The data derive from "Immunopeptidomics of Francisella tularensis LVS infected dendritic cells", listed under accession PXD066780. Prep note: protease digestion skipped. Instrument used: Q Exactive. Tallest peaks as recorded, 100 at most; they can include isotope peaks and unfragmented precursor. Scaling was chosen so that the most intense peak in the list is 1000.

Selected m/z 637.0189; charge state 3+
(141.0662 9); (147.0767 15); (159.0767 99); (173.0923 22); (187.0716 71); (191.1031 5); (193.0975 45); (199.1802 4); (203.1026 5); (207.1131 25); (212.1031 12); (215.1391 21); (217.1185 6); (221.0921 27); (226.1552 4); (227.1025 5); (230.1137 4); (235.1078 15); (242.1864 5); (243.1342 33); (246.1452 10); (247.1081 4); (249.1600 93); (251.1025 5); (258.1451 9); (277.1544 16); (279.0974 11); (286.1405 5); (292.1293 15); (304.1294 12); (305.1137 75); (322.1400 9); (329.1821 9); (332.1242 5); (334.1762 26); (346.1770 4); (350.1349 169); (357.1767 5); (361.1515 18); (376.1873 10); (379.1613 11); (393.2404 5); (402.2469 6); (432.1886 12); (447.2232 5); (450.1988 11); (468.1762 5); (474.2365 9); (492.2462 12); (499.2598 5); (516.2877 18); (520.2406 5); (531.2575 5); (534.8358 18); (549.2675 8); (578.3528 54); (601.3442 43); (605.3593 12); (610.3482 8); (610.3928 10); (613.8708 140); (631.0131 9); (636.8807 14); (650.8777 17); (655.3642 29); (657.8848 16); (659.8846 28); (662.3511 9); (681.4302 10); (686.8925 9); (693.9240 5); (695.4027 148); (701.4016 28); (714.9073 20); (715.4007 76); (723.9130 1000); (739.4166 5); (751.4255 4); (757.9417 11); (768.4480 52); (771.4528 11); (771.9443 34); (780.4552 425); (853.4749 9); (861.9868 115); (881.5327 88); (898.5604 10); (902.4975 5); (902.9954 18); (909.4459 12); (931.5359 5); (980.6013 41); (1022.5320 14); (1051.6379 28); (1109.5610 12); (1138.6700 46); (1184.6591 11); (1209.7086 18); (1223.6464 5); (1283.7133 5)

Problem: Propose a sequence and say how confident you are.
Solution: DAYLGYASAVILRNRVQ
Conf.: highly likely

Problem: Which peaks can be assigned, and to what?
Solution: 147.08 y1, 159.08 a2, 187.07 b2, 193.10 internal GY-28, 207.11 internal AY-28, 212.10 internal ASA-18, 221.09 internal GY, 230.11 internal ASA, 235.11 internal AY, 246.15 y2, 249.16 internal YL-28, 258.15 internal SAV, 277.15 internal YL, 292.13 internal GYA, 322.14 a3, 329.18 internal ASAV, 332.12 b3-18, 334.18 internal YLG, 350.13 b3, 379.16 internal GYAS, 393.24 y6^2, 402.25 y3, 492.25 a5, 499.26 y4-17, 516.29 y4, 520.24 b5, 534.84 y9^2, 578.35 y10^2, 605.36 y11-17^2, 613.87 y11^2, 631.01 parent-18^3, 655.36 y5-17, 686.89 y12-17^2, 695.40 y12^2, 714.91 y13-18^2, 715.40 y13-17^2, 723.91 y13^2, 768.45 y6-17, 771.45 y14-18^2, 771.94 y14-17^2, 780.46 y14^2, 853.47 y15-17^2, 861.99 y15^2, 881.53 y7-17, 898.56 y7, 980.60 y8-17, 1051.64 y9-17, 1138.67 y10-17, 1209.71 y11-17

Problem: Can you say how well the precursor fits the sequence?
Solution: +6.9 ppm, based on a calculated m/z of 637.0145.